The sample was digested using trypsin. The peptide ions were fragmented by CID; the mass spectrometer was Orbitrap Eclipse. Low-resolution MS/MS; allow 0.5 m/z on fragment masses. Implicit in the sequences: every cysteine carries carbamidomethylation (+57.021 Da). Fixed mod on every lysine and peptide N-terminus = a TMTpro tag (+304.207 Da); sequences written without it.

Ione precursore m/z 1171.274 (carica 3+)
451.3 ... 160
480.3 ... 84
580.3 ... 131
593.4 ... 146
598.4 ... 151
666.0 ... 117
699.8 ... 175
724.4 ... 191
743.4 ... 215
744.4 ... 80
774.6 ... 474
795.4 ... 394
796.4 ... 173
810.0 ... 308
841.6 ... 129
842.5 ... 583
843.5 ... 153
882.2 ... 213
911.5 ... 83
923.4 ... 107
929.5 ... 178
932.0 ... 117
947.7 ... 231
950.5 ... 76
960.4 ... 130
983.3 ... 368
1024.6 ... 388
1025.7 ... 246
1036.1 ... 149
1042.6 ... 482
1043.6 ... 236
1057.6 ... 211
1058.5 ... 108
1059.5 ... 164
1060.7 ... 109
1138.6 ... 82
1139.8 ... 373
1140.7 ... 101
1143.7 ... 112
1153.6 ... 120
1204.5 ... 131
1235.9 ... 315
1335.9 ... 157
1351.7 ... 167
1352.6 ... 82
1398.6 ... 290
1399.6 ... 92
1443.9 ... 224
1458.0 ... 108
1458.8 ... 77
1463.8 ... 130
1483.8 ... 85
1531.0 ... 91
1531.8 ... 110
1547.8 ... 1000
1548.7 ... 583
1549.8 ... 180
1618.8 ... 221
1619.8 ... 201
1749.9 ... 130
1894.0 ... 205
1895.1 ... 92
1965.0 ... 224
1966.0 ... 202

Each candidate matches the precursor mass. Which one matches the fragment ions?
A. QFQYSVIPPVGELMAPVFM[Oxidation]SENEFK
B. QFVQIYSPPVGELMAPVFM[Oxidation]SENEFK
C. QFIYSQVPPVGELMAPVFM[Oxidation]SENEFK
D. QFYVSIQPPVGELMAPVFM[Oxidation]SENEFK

Best fit: D
Per candidate, the matched b and y ions number 17 for A, 17 for B, 17 for C and 23 for D.

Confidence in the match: 99%
Matched peaks: 1547.8: y10, 1548.7: y10 iso1, 842.5: b4, 1042.6: b6, 774.6: y10 2+, 1024.6: b6-H2O or y15 2+, 983.3: b15 2+, 1235.9: y19 2+, 810.0: y11 2+, 1043.6: b6 iso1, 947.7: b14 2+, 1965.0: b15, 1618.8: y11, 743.4: b3, 882.2: b13 2+, 1057.6: y6, 1894.0: b14, 1966.0: b15 iso1, 1619.8: y11 iso1, 929.5: b5, 1351.7: y8, 451.3: y1, 1335.9: y21 2+, 843.5: b4 iso1, 598.4: y2, 1204.5: y7, 580.3: b2, 1749.9: y12, 1463.8: b10, 841.6: y4, 1153.6: b7-NH3, 932.0: y13 2+, 1058.5: y6 iso1, 1458.0: b23 2+ or y23-H2O 2+, 1895.1: b14 iso1, 911.5: b5-H2O, 1352.6: y8 iso1, 744.4: b3 iso1